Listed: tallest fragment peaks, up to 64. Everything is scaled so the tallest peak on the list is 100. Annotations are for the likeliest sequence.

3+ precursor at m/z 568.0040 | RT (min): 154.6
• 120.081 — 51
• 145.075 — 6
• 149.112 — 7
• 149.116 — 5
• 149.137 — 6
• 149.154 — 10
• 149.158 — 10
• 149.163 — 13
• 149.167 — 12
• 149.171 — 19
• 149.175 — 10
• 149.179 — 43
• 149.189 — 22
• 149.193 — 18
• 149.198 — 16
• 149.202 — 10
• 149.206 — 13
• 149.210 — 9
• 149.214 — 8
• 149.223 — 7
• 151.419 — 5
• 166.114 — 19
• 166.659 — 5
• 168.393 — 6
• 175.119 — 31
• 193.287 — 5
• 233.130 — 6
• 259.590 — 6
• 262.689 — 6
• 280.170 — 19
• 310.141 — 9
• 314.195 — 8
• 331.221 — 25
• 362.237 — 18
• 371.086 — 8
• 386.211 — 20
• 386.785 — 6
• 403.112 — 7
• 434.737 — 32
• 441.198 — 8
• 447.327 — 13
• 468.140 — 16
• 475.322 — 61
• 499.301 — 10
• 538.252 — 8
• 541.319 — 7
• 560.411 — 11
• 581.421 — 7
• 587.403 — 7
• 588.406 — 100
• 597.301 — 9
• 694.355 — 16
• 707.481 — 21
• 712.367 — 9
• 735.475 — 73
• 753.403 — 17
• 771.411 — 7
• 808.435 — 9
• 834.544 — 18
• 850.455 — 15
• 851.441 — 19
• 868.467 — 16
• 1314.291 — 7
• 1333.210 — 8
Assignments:
mz,ion
588.41,b3
735.48,b4
475.32,b2
120.08,immonium F
434.74,y7(2+)
175.12,y1
331.22,y2
707.48,a4
386.21,y6(2+)
166.11,y2(2+)
280.17,y4(2+)
851.44,y7-NH3
362.24,b1
834.54,b5
753.40,y6-H2O
868.47,y7
694.36,internal PPDIDR
850.46,y7-H2O
447.33,a2
560.41,a3
310.14,internal PPD
597.30,internal PDIDR
314.20,y2-NH3
441.20,internal PDID
538.25,internal PPDID
541.32,y4-H2O
771.41,y6
Top hit: [TMTpro]-GLLFVPPDIDRR, probability 0.99
Mods: a TMTpro tag on the N-terminus; Chemical formula: C72[13C]7H129N19[15N]2O20; Mass error: +0.2 ppm; Explained intensity: 63%; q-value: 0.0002; From protein: Leucine-rich repeat and fibronectin type-III domain-containing protein 2 (Lrfn2, Q80TG9); Position in protein: 42-53; Protein's organism: Mus musculus; Measured neutral mass: 1700.990 Da; Residues whose order the peaks leave open: P7-D8, I9-D10

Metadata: The sample was prepared from Mus musculus. Sample conditions: strain: Ts65Dn x B6C3F1 offspring; material: cerebral cortex synaptic fraction; extract: Triton-insoluble synaptic fraction. The digest was prepared with trypsin. Which instrument? Orbitrap Fusion.